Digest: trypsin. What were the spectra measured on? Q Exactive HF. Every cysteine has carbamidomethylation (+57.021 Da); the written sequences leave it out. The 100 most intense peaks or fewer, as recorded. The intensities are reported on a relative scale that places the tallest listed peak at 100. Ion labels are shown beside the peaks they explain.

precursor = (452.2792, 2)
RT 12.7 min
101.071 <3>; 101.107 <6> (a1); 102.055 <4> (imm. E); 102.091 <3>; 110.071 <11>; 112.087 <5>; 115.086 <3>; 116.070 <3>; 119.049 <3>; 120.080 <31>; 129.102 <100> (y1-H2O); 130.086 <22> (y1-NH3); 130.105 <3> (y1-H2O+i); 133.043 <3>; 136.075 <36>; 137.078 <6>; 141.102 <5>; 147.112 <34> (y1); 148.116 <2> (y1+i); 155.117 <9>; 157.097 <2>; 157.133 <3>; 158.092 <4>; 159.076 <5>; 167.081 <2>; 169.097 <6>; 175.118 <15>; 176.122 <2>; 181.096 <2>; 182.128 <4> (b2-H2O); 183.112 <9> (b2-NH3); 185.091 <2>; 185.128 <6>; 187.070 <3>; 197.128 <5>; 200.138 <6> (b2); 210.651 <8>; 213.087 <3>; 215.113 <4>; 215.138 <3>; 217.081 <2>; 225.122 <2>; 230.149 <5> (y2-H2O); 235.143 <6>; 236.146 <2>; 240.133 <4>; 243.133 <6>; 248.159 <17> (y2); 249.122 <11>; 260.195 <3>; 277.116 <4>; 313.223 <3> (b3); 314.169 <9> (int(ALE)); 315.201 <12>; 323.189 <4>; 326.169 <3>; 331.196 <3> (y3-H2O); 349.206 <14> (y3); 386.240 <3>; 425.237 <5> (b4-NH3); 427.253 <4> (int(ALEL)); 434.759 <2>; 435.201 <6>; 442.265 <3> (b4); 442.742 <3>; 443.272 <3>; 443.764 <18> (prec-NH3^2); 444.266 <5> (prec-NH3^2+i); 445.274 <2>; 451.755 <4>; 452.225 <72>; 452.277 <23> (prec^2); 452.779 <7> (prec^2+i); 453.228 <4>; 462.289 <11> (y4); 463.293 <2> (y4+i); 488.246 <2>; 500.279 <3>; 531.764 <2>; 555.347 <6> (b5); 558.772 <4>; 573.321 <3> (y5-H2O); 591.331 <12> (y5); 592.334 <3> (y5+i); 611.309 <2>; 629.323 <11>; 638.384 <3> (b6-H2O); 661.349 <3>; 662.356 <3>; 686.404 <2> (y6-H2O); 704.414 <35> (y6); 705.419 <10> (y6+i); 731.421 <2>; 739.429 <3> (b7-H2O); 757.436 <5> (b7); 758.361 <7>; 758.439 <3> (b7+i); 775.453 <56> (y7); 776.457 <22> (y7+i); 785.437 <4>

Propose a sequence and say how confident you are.
KALELTTK [0.99]

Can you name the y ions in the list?
y1, y2, y3, y4, y5, y6 and y7.

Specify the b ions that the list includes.
b2, b3, b4, b5 and b7.

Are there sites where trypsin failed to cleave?
1; cleavage was missed after K1.